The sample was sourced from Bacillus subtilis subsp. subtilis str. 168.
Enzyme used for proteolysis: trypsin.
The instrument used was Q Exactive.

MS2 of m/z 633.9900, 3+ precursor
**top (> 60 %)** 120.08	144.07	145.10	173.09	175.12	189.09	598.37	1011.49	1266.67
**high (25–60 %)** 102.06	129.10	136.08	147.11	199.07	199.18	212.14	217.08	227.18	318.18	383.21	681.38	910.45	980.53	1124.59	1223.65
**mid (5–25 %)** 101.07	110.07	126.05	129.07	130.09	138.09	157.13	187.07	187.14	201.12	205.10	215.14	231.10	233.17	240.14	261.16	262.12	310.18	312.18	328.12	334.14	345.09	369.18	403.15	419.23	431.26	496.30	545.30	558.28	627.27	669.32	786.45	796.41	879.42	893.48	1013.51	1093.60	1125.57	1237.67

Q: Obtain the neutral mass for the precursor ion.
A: The calculation (m/z − 1.00728) × 3 returns 1898.948 Da.

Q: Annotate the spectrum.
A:
101.07  Q immonium
102.06  E immonium
110.07  H immonium
120.08  F immonium
175.12  y1
189.09  a2
199.07  b2-18
217.08  b2
312.18  y2
318.18  int. GFL
328.12  b3-18
334.14  int. EGF
383.21  y3
403.15  b4
431.26  int. GFLL
496.30  y4
681.38  y6
796.41  y7
910.45  y8
1011.49  y9
1124.59  y10
1237.67  y11

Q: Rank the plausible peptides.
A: DTEGFLLLTNDGQLAHR (confident)

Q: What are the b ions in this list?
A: b2 and b4.